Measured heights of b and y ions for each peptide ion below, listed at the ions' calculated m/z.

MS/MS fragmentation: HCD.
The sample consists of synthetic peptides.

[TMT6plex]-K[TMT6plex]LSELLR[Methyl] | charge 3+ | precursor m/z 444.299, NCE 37
189.135	79	y1
294.218	15	b1 2+
302.219	8	y2
350.760	6	b2 2+
394.276	13	b3 2+
415.303	15	y3
458.797	100	b4 2+
515.339	50	b5 2+
544.345	7	y4
571.881	15	b6 2+
631.377	15	y5
744.461	15	y6
916.587	4	b4
1029.671	2	b5

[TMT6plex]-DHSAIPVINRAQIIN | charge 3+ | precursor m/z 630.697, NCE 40
133.061	44	y1
241.632	56	b2 2+
246.145	12	y2
285.148	94	b3 2+
320.666	57	b4 2+
345.197	49	b1
377.208	12	b5 2+
425.735	4	b6 2+
475.269	2	b7 2+
482.256	42	b2
569.288	52	b3
640.325	100	b4
666.883	7	b10 2+
702.401	5	b11 2+
714.426	1	y6
753.409	37	b5
766.431	31	b12 2+
822.973	5	b13 2+
828.469	6	y7
941.553	12	y8
949.530	1	b7
1040.621	4	y9
1137.674	22	y10

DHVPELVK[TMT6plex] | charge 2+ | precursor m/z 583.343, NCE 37
253.093	100	b2
352.162	32	b3
376.276	22	y1
407.765	2	y5 2+
475.344	11	y2
588.428	12	y3
717.471	4	y4
814.524	66	y5
913.592	4	y6

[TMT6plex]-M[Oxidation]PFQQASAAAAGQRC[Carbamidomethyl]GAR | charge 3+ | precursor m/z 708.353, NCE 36
175.119	28	y1
246.156	1	y2
303.178	4	y3
374.188	1	y6 2+
377.206	18	b1
438.217	3	y8 2+
463.208	5	y4
473.735	3	y9 2+
509.254	6	y10 2+
544.773	6	y11 2+
588.289	6	y12 2+
621.327	7	b3
623.807	7	y13 2+
687.836	8	y14 2+
747.368	2	y6
749.385	7	b4
751.866	10	y15 2+
825.400	9	y16 2+
873.926	100	y17 2+
877.444	3	b5
946.464	4	y9
974.970	3	b17 2+
1017.501	3	y10
1088.538	3	y11
1175.570	3	y12

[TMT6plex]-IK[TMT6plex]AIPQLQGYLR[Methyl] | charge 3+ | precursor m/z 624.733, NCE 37
189.135	25	y1
302.219	3	y2
343.254	9	b1
350.760	14	b2 2+
386.278	87	b3 2+
442.820	100	b4 2+
491.347	2	b5 2+
494.782	11	y8 2+
522.303	10	y4
555.376	27	b6 2+
611.918	9	b7 2+
675.947	6	b8 2+
700.512	5	b2
704.458	11	b9 2+
763.446	13	y6
765.472	8	y11 2+
771.549	10	b3
785.990	3	b10 2+
884.633	11	b4
891.505	7	y7
988.557	56	y8
1101.641	2	y9
1172.679	2	y10

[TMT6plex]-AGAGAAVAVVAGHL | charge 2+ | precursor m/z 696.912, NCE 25
269.161	43	y2
301.207	4	b1
326.182	32	y3
397.219	31	y4
429.266	3	b3
486.287	2	b4
496.288	18	y5
557.324	3	b5
595.356	5	y6
628.362	5	b6
631.364	100	b13 2+
666.393	5	y7
727.430	12	b7
765.462	2	y8
798.467	15	b8
897.536	25	b9
996.604	27	b10
1067.641	28	b11
1092.616	3	y13
1124.662	38	b12